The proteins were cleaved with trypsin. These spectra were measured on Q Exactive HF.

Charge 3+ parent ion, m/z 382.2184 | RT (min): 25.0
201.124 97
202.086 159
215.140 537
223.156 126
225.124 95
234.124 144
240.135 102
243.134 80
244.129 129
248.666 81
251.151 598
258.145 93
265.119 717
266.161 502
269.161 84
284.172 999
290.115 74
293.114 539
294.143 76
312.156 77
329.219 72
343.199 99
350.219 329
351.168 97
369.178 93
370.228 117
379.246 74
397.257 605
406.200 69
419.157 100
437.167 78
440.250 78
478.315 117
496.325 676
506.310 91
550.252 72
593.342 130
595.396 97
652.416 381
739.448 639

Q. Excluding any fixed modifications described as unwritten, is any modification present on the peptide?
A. No.

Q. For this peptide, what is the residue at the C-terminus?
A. That is lysine (K).

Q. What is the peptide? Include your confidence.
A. {"YELSGVVLHK": "confident, 99%"}

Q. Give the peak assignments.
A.
  284.172 y2
  397.257 y3
  496.325 y4
  248.666 y4++
  595.396 y5
  652.416 y6
  739.448 y7
  370.228 y7++
  293.114 b2
  406.200 b3
  550.252 b5
  266.161 y2-H2O
  379.246 y3-H2O
  478.315 y4-H2O
  265.119 a2
  201.124 internal LS
  215.140 internal EL-CO
  223.156 internal LH-CO
  225.124 internal EL-H2O
  240.135 internal LSG-H2O
  243.134 internal EL
  244.129 internal SGV
  251.151 internal LH
  258.145 internal LSG
  343.199 internal SGVV
  350.219 internal VLH

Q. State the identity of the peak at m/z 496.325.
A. m/z 496.325 is due to y4, that is, the last 4 residues (VLHK), charge 1+.

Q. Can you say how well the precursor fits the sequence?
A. The theoretical value, m/z 382.2169, yields a relative error of +4.0 ppm.

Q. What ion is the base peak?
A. m/z 284.172, ion y2, the last 2 residues (HK), charge 1+.